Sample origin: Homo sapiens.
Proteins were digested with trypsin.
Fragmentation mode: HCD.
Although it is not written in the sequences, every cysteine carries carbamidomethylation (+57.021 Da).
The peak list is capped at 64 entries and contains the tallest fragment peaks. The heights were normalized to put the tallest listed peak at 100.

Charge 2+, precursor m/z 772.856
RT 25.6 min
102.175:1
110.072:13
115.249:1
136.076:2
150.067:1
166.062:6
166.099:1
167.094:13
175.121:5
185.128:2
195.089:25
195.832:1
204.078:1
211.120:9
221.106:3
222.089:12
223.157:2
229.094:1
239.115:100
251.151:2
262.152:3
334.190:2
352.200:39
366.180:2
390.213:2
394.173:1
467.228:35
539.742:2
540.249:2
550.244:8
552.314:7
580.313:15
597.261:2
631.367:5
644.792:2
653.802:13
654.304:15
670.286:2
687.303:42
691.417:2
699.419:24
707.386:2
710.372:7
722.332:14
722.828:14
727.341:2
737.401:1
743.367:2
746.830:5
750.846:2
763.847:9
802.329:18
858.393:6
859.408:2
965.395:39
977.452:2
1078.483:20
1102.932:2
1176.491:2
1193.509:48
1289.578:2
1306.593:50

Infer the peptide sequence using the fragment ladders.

The precursor m/z of 772.856 at charge 2+ translates to a neutral mass of 1543.697 Da.

Reading from the C-terminal end, the y series starts at water plus a proton (19.018):
y1 175.121: +156.103 = R
y2 262.152: +87.031 = S
y3 390.213: +128.061 = Q
y4 550.244: +160.031 = C(+57.02)
y5 687.303: +137.059 = H
y6 802.329: +115.026 = D
y7 965.395: +163.066 = Y
y8 1078.483: +113.088 = L/I
y9 1193.509: +115.026 = D
y10 1306.593: +113.084 = L/I
MH+ minus the last y ion: 238.11 = a gap (could be H + T, in either order)

Take a proton (1.007) as the start and read the b series from the N-terminus:
b2 239.115: +238.108 = a gap (could be H + T, in either order)
b3 352.200: +113.085 = L/I
b4 467.228: +115.028 = D
b5 580.313: +113.085 = L/I

Result: (238.108 Da)LDLYDHCQSR, incomplete where a mass is shown. I and L are not distinguished.

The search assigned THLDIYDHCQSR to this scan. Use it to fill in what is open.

238.108 = TH (calculated 238.107)
The whole peptide comes to 1543.684 Da, against 1543.697 measured.

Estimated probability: 99%
Assignments: 175.121 (y1); 262.152 (y2); 390.213 (y3); 550.244 (y4); 687.303 (y5); 802.329 (y6); 965.395 (y7); 1078.483 (y8); 539.742 (y8++); 1193.509 (y9); 597.261 (y9++); 1306.593 (y10); 653.802 (y10++); 722.332 (y11++); 239.115 (b2); 352.200 (b3); 467.228 (b4); 580.313 (b5); 1176.491 (y9-NH3); 1289.578 (y10-NH3); 644.792 (y10-H2O++); 221.106 (b2-H2O); 334.190 (b3-H2O); 977.452 (b8-H2O); 211.120 (a2); 552.314 (a5); 763.847 (precursor-H2O++); 223.157 (int HL-CO); 251.151 (int HL); 366.180 (int HLD); 110.072 (H immonium); 136.076 (Y immonium); 540.249 (y8++ isotope); 654.304 (y10++ isotope); 722.828 (y11++ isotope)